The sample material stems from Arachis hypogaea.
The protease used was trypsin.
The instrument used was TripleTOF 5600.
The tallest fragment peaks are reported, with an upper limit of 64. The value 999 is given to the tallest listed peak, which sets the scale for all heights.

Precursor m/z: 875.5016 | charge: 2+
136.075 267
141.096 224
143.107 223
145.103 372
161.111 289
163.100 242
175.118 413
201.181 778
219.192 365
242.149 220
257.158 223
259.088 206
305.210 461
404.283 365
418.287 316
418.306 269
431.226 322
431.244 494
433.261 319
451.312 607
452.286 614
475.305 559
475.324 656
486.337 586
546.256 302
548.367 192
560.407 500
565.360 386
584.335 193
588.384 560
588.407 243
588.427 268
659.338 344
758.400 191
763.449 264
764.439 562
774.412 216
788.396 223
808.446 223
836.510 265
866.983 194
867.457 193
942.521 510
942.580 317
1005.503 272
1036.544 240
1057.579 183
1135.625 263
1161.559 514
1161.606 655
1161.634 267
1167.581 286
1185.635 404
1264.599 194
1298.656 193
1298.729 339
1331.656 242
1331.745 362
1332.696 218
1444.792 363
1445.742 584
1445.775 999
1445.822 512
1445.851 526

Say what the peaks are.
175.118 y1, 486.337 y4, 942.521 y8, 1057.579 y9, 1185.635 y10, 1298.729 y11, 452.286 b1, 565.360 b2, 808.446 b4, 1036.544 b6, 257.158 y2-NH3, 584.335 y5-NH3, 866.983 precursor-NH3++, 305.210 intact tag

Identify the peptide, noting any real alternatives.
[iTRAQ8plex]-FLQDNNLDLVVR
Estimated probability: 0.99